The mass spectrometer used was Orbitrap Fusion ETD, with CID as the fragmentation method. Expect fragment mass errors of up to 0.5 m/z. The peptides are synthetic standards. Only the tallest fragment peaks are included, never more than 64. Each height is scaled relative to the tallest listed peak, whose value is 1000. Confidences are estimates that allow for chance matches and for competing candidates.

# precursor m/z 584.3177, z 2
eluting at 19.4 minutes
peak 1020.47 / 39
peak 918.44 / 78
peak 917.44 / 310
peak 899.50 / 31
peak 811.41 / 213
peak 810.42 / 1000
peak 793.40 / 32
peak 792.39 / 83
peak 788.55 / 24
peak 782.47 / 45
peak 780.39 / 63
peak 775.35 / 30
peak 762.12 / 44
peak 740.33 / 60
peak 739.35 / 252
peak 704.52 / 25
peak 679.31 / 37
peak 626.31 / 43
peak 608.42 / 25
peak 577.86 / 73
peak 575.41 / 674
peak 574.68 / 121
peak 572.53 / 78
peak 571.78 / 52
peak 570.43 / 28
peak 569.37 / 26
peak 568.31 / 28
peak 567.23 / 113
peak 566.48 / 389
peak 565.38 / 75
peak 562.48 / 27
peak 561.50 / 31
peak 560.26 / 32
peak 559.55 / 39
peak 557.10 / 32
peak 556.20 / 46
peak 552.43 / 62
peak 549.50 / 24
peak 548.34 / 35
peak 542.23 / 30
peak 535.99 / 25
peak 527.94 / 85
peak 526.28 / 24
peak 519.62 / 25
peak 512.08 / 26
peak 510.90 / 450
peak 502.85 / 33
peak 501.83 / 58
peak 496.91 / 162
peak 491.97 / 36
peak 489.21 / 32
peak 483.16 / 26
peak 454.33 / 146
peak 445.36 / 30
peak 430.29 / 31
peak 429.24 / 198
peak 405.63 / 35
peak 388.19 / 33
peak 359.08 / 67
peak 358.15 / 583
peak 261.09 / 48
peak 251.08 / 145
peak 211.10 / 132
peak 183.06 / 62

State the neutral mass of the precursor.
In daltons, 1166.621, from (m/z − 1.00728) × 2.

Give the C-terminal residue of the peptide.
Glutamate [E].

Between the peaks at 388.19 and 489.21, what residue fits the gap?
That is a gap of 101.02, so it matches threonine (T) (residue mass 101.05).

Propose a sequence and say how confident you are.
LHHTHIAPLE
Reliability: confident

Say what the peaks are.
261.09,y2
358.15,y3
429.24,y4
542.23,y5
679.31,y6
780.39,y7
917.44,y8
527.94,y9(2+)
251.08,b2
388.19,b3
489.21,b4
626.31,b5
739.35,b6
810.42,b7
454.33,b8(2+)
1020.47,b9
510.90,b9(2+)
899.50,y8-18
792.39,b7-18
575.41,parent-18(2+)
359.08,y3 13C
430.29,y4 13C
740.33,b6 13C
793.40,b7-18 13C
811.41,b7 13C
918.44,y8 13C

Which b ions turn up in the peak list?
b2, b3, b4, b5, b6, b7, b8 and b9.

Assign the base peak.
The ion b7 accounts for m/z 810.42: the first 7 residues (LHHTHIA), charge 1+.

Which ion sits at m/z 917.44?
Identity of m/z 917.44: y8 - the last 8 residues (HTHIAPLE), charge 1+.